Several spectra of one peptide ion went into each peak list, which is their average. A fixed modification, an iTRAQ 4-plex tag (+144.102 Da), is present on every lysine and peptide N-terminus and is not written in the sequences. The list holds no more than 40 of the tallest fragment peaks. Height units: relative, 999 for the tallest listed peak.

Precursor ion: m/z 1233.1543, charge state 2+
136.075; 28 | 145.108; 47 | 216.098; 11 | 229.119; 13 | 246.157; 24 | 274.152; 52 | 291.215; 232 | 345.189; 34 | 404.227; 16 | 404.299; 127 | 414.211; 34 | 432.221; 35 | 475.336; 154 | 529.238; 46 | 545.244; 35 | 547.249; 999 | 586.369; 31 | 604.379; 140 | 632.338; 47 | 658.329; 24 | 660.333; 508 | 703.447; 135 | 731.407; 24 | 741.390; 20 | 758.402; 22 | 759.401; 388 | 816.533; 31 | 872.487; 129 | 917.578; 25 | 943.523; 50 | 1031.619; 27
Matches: {"EASDIVLADDNFNTIVEAIK": "99%"}
Theoretical neutral mass: 2464.2941 Da | Bonds covered: 16 of 19
Peaks accounted for: [(145.11, "whole tag"), (216.10, "NT internal"), (229.12, "DI internal"), (246.16, "a1"), (274.15, "b1"), (291.22, "y1"), (345.19, "b2"), (404.23, "a3"), (404.30, "y2"), (414.21, "b3-H2O"), (432.22, "b3"), (475.34, "y3"), (529.24, "b4-H2O"), (547.25, "b4"), (586.37, "y4-H2O"), (604.38, "y4"), (632.34, "a5"), (660.33, "b5"), (703.45, "y5"), (731.41, "a6"), (741.39, "b6-H2O"), (759.40, "b6"), (816.53, "y6"), (872.49, "b7"), (917.58, "y7"), (943.52, "b8"), (1031.62, "y8")]

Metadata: The biological material was derived from Plasmodium falciparum. Fragmentation: HCD.